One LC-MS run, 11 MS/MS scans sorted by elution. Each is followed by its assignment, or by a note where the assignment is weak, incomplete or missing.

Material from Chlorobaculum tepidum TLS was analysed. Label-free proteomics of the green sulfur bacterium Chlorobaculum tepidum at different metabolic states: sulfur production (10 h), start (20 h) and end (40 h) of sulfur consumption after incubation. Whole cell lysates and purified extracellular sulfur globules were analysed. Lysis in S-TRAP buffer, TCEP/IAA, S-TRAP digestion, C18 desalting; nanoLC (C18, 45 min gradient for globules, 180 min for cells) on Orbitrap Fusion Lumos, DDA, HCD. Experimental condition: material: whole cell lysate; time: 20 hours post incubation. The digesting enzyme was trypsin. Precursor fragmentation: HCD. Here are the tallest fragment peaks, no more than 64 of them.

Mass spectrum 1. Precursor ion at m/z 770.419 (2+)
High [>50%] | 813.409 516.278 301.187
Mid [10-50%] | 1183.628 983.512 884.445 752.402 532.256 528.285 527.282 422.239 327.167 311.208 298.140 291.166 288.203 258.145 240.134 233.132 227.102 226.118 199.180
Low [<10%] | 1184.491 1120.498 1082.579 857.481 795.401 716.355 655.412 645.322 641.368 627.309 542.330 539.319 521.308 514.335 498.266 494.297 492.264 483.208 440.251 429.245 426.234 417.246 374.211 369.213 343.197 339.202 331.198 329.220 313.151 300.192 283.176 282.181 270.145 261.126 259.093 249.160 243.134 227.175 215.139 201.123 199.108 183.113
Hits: {"LGSVTVVAPAEPQSGK": "firm, 99%"}
Matched intensity: 53%
Cleavages seen: 10 of 15
Protein: 5'-nucleotidase SurE (surE, Q8KC69)
Explained peaks: int VT-H2O 183.113 | int EP-CO 199.108 | int VT 201.123 | int PQ 226.118 | int EP 227.102 | b3-H2O 240.134 | b3 258.145 | int VTV-H2O 282.181 | y3 291.166 | int PAE 298.140 | int VTV 300.192 | int PQS 313.151 | b4-H2O 339.202 | b5-H2O 440.251 | y10++ 492.264 | y5-H2O 498.266 | y5 516.278 | b6-H2O 539.319 | y6-H2O 627.309 | y6 645.322 | y7 716.355 | y8-H2O 795.401 | y8 813.409 | y9 884.445 | y10 983.512 | y11 1082.579 | y12 1183.628

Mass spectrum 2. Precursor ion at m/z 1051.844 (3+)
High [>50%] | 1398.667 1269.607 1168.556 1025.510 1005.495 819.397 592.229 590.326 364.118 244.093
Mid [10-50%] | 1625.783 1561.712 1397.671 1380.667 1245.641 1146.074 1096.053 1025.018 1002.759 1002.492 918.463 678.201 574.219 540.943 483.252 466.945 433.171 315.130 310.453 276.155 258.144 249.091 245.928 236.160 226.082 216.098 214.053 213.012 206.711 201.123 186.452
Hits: {"NEAGEYTVVAAGPTTSIREEPYQSDVIEK": "good, 90%"}
Matched intensity: 25%
Cleavages seen: 7 of 28
Protein: Fumarate hydratase class I (fumA, Q8KE57)
Explained peaks: a2 216.098 | b2-H2O 226.082 | b2 244.093 | y2-H2O 258.144 | y2 276.155 | b3 315.130 | y18++ 1025.018 | y20++ 1096.053 | b22++ 1168.556 | y23++ 1245.641
Probably mixed in: TM[Oxidation]DLDLQTYSVGGDSTINR, 2+, precursor 1051.49. Ions: b2 249.091 | b3 364.118 | y5 590.326 | b5 592.229 | y8 819.397 | y9 918.463 | y10 1005.495 | y12 1269.607 | y13 1397.671 | y15 1625.783

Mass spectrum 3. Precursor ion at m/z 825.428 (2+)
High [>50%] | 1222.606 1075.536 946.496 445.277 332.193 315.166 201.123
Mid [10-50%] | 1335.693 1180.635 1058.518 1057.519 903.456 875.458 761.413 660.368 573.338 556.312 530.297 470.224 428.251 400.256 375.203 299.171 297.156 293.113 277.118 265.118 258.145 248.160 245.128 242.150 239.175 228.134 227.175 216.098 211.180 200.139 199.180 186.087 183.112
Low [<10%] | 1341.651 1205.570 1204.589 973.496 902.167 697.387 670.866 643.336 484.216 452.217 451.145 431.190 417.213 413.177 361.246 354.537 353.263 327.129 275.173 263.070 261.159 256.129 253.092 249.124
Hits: {"SLNLFEANTSQIGQK": "firm, 99%"}
Matched intensity: 74%
Cleavages seen: 12 of 14
Protein: Peptide chain release factor 3 (prfC, Q8KE72)
Explained peaks: b2-H2O 183.112 | int AN 186.087 | int LN-CO 200.139 | b2 201.123 | int NT 216.098 | int LN 228.134 | int QI 242.150 | int FE-CO 249.124 | y2-NH3 258.145 | int LF 261.159 | y2 275.173 | int FE 277.118 | b3-H2O 297.156 | int QIG 299.171 | b3 315.166 | y3 332.193 | int NLF 375.203 | a4 400.256 | b4 428.251 | int NTSQ 431.190 | y4 445.277 | y5-NH3 556.312 | y5 573.338 | y6-NH3 643.336 | y6 660.368 | y7 761.413 | y8 875.458 | y9 946.496 | y10-H2O 1057.519 | y10-NH3 1058.518 | y10 1075.536 | y11-H2O 1204.589 | b11 1205.570 | y11 1222.606 | y12 1335.693

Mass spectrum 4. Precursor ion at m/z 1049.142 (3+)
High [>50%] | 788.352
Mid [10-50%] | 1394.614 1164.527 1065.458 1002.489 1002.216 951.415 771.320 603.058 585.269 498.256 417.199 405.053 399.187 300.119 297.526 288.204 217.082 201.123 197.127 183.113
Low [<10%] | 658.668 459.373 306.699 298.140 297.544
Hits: {"VTDTVPVAGM[Oxidation]ENTAFAMTEVNYPSGENER": "tentative, 60%", "VTDTVPVAGMENTAFAM[Oxidation]TEVNYPSGENER": "speculative, 30%"}
These differ only in where the modification sits.
Protein: Maltokinase (treS, Q8KAR7)
Explained peaks, taking the likeliest candidate: b2-H2O 183.113 | int VP 197.127 | b2 201.123 | int TD 217.082 | b3-H2O 298.140 | b4-H2O 399.187 | b4 417.199 | b5-H2O 498.256 | y7-NH3 771.320 | y7 788.352 | y8 951.415 | y9 1065.458 | y10 1164.527 | y12 1394.614

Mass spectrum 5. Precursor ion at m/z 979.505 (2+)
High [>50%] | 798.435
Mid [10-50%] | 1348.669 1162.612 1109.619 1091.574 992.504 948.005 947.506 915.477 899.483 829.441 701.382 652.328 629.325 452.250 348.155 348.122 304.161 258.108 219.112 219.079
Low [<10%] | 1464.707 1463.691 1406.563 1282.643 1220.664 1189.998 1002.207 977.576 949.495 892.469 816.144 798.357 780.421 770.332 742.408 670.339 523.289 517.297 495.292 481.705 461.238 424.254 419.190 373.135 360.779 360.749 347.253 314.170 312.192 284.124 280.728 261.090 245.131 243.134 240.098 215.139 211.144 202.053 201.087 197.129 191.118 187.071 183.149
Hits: {"FAEIMEQPLTPPSGIAEK": "good, 90%"}
Matched intensity: 36%
Cleavages seen: 8 of 17
Protein: Alpha-amylase family protein (CT0304, Q8KFM2)
Explained peaks: a2 191.118 | b2 219.112 | int PLT 312.192 | int AEI 314.170 | b3 348.155 | int PPSGI 452.250 | b4 461.238 | y5 517.297 | int PPSGIA 523.289 | y7 701.382 | y8-H2O 780.421 | y8 798.435 | y9 899.483 | y11 1109.619
Probably mixed in: AM[Oxidation]EFDGEAVYSLPIDER, 2+, precursor 979.45. Ions: b2 219.079 | y2 304.161 | b3 348.122 | y3 419.190 | y5 629.325 | y6 742.408 | y7 829.441 | y8 992.504 | y9 1091.574 | y10 1162.612 | y12 1348.669 | y13 1463.691

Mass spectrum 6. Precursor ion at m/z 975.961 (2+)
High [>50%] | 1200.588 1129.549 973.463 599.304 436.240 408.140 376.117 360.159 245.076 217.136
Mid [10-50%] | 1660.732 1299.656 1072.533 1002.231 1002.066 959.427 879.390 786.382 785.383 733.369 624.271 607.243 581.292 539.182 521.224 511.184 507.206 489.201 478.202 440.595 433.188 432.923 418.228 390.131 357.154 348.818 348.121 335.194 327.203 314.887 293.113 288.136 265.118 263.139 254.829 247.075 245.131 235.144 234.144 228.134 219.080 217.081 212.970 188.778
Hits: {"IMDEYVAGVSTWYTTSK": "firm, 99%"}
Matched intensity: 79%
Cleavages seen: 13 of 16
Protein: Adenylylsulfate reductase, alpha subunit (apsA, Q8KE27)
Explained peaks: int DE-CO 217.081 | a2 217.136 | int MD-CO 219.080 | int VAG 228.134 | y2 234.144 | int YV-CO 235.144 | int DE 245.076 | b2 245.131 | int MD 247.075 | int YV 263.139 | int YT 265.118 | int TW 288.136 | int EY 293.113 | int VAGV 327.203 | y3 335.194 | b3 360.159 | int MDE 376.117 | int DEY-H2O 390.131 | int DEY 408.140 | y4-H2O 418.228 | y4 436.240 | b4 489.201 | int DEYV 507.206 | int MDEY 539.182 | y5-H2O 581.292 | y5 599.304 | y6 785.383 | b8 879.390 | y8 973.463 | y9 1072.533 | y10 1129.549 | y11 1200.588 | y12 1299.656

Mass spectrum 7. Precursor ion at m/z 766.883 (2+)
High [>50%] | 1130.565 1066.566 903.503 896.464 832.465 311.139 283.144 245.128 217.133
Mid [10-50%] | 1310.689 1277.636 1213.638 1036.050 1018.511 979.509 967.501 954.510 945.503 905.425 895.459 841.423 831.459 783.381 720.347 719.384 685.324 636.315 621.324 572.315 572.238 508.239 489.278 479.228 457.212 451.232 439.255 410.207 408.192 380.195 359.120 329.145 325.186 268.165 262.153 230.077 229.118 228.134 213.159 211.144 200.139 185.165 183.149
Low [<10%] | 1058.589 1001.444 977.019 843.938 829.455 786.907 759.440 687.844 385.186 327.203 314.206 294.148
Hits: {"SAPFYALFM[Oxidation]LNSR": "firm, 99%"}
Matched intensity: 48%
Cleavages seen: 9 of 12
Protein: Peptidyl-prolyl cis-trans isomerase SurA (surA, Q8KAA2)
Explained peaks: a3 228.134 | y2-NH3 245.128 | y2 262.153 | b4-H2O 385.186 | int PFY 408.192 | int APFY 479.228 | y4 489.278 | y5-CH4SO 572.315 | y5 636.315 | y11++ 687.844 | y6-CH4SO 719.384 | y6 783.381 | y7-CH4SO 832.465 | y7 896.464 | y8-CH4SO 903.503 | y8 967.501 | y9-CH4SO 1066.566 | y9 1130.565 | y10-CH4SO 1213.638 | y10 1277.636 | y11-CH4SO 1310.689
Probably mixed in: FYVLNPIIDYM[Oxidation]K, 2+, precursor 766.40. Ions: y2 294.148 | b2 311.139 | b3 410.207 | y3 457.212 | y4 572.238 | y5 685.324 | y7 895.459

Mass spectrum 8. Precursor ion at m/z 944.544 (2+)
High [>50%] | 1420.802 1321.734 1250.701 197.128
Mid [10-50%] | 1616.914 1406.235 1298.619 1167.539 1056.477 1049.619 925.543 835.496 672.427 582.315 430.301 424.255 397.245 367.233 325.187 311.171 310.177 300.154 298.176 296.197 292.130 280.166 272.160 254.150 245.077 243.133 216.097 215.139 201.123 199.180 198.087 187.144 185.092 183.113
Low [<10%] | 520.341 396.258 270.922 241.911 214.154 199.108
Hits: {"GITPVVAGGSTLYLEGLLK": "good, 90%"}
Matched intensity: 51%
Cleavages seen: 8 of 18
Protein: tRNA dimethylallyltransferase (miaA, Q8KDS2)
Explained peaks: b3-H2O 254.150 | b3 272.160 | int TPV-H2O 280.166 | int PVV 296.197 | int TPV 298.176 | int LEG 300.154 | int PVVA 367.233 | int TPVV 397.245 | int PVVAG 424.255 | y4 430.301 | y6 672.427 | y7 835.496 | y9 1049.619 | y12 1250.701 | y13 1321.734 | y14 1420.802 | y16 1616.914

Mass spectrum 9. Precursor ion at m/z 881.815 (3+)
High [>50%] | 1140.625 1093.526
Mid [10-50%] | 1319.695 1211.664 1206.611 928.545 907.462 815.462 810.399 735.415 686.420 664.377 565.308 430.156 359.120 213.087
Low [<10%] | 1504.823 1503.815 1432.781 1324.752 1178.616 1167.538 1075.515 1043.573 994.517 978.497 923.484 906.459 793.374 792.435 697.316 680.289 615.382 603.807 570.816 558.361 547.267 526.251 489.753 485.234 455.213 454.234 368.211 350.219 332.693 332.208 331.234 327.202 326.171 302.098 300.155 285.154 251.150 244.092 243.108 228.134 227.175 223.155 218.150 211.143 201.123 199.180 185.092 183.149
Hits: {"HIVSQVAGDADILLAPDIEAGNILAK": "firm, 99%"}
Matched intensity: 88%
Cleavages seen: 21 of 25
Protein: Phosphate acetyl/butyryltransferase family protein (CT1085, Q8KDG5)
Explained peaks: int PD-CO 185.092 | int IL-CO 199.180 | y2-NH3 201.123 | int PD 213.087 | y2 218.150 | a2 223.155 | int IL 227.175 | int QV 228.134 | int AGN 243.108 | int AGD 244.092 | b2 251.150 | int GNI 285.154 | int ADI 300.155 | int DAD 302.098 | int PDI 326.171 | y3 331.234 | b3-H2O 332.208 | b6++ 332.693 | b3 350.219 | int GDAD 359.120 | b7++ 368.211 | b9++ 454.234 | int PDIE 455.213 | b10++ 489.753 | int PDIEA 526.251 | b11++ 547.267 | y5 558.361 | b5 565.308 | y11++ 570.816 | b12++ 603.807 | y6 615.382 | b6 664.377 | y7 686.420 | b7 735.415 | b8 792.435 | y8 815.462 | b9 907.462 | y9 928.545 | b10 978.497 | y10 1043.573 | b11-H2O 1075.515 | b11 1093.526 | y11 1140.625 | a12 1178.616 | b12 1206.611 | y12 1211.664 | b13 1319.695 | y13 1324.752 | b14 1432.781 | b15 1503.815 | b15 isotope 1504.823

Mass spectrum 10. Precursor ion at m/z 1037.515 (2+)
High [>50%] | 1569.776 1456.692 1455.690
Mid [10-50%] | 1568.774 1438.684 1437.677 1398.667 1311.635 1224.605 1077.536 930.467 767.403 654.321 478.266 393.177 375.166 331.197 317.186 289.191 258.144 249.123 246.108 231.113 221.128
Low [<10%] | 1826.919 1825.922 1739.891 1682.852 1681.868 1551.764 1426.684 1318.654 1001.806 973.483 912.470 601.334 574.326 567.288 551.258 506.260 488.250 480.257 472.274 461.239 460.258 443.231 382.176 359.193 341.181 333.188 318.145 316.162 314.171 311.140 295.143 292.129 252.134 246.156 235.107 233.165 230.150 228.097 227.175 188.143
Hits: {"FTSGLLGSSFFYISSFSAR": "firm, 99%"}
Matched intensity: 83%
Cleavages seen: 15 of 18
Protein: Glutamate synthase [NADPH] large chain (gltB, Q8KFC6)
Explained peaks: a2 221.128 | int LL 227.175 | int TSG-H2O 228.097 | b2-H2O 231.113 | int SF 235.107 | int TSG 246.108 | y2 246.156 | b2 249.123 | int SGL 258.144 | int FF 295.143 | int FY 311.140 | y3-NH3 316.162 | b3-H2O 318.145 | y3 333.188 | int TSGL 359.193 | b4-H2O 375.166 | int SFF 382.176 | b4 393.177 | a5 478.266 | y4 480.257 | b5-H2O 488.250 | b5 506.260 | y5 567.288 | b6-H2O 601.334 | y6 654.321 | y7 767.403 | y8 930.467 | y9 1077.536 | y10 1224.605 | y11 1311.635 | y12 1398.667 | y13-H2O 1437.677 | y13-H2O isotope 1438.684 | y13 1455.690 | y13 isotope 1456.692 | y14 1568.774 | y14 isotope 1569.776 | y15 1681.868 | y17 1825.922 | y17 isotope 1826.919

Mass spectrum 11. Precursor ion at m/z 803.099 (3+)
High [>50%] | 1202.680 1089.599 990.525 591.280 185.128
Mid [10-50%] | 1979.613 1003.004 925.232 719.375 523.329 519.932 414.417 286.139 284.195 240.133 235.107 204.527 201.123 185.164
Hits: {"LAVDFSSLSWVLVSLAKPSMEK": "good, 90%"}
Matched intensity: 70%
Cleavages seen: 7 of 21
Protein: Cell shape-determining protein MreC (CT0568, Q8KEW4)
Explained peaks: b2 185.128 | int SL 201.123 | int FS 235.107 | b3 284.195 | int AVD 286.139 | y5 591.280 | y6 719.375 | y9 990.525 | y10 1089.599 | y11 1202.680